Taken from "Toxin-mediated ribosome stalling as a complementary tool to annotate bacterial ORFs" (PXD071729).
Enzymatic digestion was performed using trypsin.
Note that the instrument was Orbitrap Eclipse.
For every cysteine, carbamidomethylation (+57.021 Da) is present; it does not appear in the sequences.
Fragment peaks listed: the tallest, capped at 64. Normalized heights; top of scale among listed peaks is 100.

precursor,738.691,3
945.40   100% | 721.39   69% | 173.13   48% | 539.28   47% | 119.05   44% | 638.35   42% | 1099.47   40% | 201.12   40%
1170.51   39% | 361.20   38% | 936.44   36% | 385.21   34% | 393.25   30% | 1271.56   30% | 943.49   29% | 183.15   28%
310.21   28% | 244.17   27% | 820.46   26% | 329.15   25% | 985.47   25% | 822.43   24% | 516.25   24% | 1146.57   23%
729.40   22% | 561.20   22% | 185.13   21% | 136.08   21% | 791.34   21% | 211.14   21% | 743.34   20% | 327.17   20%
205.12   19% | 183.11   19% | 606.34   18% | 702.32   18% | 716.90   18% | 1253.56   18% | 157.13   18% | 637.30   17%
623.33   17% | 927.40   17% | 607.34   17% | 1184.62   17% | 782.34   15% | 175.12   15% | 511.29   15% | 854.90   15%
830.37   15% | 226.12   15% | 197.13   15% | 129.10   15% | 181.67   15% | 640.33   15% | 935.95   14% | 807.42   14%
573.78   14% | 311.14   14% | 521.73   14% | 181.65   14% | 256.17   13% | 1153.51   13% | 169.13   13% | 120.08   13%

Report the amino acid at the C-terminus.
The residue is serine (S).

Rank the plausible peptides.
LAAEMGEQDPGATPSGSPIVTVS (confident, 99%)

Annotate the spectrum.
* 945.40 = b9
* 539.28 = int. PSGSPI
* 1099.47 = b11
* 1170.51 = b12
* 385.21 = b4
* 1271.56 = b13
* 310.21 = int. PIV
* 329.15 = int. PSGS
* 516.25 = b5
* 185.13 = b2
* 327.17 = int. PGAT
* 205.12 = y2
* 702.32 = b7
* 1253.56 = b13-H2O
* 157.13 = a2
* 830.37 = b8
* 226.12 = int. PGA
* 256.17 = b3

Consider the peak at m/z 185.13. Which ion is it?
m/z 185.13, ion b2, the first 2 residues (LA), charge 1+.

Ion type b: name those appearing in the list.
b2, b3, b4, b5, b7, b8, b9, b11, b12 and b13.